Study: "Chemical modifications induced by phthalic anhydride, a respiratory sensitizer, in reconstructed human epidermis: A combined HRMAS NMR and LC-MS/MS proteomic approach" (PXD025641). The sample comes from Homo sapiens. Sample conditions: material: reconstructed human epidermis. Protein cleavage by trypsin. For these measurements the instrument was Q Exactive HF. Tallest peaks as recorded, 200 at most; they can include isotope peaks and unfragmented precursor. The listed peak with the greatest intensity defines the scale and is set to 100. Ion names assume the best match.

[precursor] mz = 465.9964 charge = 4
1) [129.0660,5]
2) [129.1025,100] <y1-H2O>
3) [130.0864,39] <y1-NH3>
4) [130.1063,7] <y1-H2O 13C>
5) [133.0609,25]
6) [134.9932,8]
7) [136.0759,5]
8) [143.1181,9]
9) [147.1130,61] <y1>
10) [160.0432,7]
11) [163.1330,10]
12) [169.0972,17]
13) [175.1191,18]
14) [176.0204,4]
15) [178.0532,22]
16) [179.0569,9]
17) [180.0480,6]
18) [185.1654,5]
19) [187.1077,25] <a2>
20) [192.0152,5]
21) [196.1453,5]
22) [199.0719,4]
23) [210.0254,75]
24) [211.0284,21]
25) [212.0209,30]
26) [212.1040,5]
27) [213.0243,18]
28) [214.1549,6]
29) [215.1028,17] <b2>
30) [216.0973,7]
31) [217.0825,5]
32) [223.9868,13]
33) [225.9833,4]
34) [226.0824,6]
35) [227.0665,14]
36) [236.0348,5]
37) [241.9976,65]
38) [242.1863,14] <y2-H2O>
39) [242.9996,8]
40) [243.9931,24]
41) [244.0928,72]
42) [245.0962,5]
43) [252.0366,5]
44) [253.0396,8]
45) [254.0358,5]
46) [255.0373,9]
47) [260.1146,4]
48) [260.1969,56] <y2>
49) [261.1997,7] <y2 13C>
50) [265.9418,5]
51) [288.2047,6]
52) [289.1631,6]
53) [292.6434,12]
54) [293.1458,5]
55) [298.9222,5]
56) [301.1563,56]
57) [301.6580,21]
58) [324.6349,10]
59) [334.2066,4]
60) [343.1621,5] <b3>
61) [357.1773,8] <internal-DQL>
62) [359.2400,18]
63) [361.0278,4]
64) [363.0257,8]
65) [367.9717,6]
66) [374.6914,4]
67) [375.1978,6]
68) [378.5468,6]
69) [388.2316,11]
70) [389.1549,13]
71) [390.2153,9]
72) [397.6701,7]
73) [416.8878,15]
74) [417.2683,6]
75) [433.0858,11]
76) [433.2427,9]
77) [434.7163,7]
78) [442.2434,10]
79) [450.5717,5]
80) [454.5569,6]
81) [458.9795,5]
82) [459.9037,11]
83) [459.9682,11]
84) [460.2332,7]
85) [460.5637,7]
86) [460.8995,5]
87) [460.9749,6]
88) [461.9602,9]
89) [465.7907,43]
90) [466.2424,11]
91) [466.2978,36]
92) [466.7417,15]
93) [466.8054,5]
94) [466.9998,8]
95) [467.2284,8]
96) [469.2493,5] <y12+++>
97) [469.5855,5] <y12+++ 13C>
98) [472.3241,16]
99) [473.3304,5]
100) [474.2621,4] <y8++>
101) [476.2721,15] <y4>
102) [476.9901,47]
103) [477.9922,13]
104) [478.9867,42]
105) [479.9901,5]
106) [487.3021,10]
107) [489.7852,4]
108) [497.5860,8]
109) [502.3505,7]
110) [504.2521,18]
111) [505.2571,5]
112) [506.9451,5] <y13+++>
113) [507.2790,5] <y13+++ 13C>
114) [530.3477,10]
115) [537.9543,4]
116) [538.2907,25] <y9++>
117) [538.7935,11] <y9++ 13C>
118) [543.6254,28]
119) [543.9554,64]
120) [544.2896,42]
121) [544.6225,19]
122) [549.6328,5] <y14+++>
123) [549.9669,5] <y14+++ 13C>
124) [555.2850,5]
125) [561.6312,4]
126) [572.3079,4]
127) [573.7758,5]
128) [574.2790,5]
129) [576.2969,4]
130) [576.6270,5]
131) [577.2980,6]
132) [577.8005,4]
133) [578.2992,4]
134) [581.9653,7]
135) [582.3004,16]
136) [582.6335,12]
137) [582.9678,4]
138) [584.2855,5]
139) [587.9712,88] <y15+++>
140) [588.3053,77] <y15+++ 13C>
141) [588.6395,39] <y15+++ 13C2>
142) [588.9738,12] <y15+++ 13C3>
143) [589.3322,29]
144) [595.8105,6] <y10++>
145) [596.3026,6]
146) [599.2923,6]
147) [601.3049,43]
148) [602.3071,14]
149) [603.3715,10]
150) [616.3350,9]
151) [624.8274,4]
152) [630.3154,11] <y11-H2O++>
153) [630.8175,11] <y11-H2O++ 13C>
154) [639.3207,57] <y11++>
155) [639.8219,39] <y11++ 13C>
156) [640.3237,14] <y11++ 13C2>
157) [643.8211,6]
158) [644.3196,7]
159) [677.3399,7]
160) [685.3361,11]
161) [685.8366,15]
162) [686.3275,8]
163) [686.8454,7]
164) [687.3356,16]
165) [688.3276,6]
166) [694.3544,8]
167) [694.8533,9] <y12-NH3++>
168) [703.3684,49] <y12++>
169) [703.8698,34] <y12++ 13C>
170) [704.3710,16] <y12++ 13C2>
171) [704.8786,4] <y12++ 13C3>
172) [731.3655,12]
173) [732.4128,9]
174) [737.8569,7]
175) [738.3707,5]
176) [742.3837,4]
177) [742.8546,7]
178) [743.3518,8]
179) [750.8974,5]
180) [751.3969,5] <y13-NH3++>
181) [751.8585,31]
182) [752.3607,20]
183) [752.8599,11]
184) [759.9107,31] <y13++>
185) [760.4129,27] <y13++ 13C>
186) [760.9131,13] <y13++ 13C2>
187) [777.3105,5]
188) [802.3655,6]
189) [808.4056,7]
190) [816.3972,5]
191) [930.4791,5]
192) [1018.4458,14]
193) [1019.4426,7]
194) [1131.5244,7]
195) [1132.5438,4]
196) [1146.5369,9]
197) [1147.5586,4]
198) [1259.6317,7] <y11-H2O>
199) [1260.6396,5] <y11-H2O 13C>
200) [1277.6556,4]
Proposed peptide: VDQLKSDQSRLDSELK
Est. probability: 99%
PTMs: none
Elemental formula: C77H133N23O30
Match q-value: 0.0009
Protein: Keratin, type II cytoskeletal 1 (KRT1, P04264)
Neutral mass: 1859.956 Da
Residues whose order the peaks leave open: S9-D12, S13-E14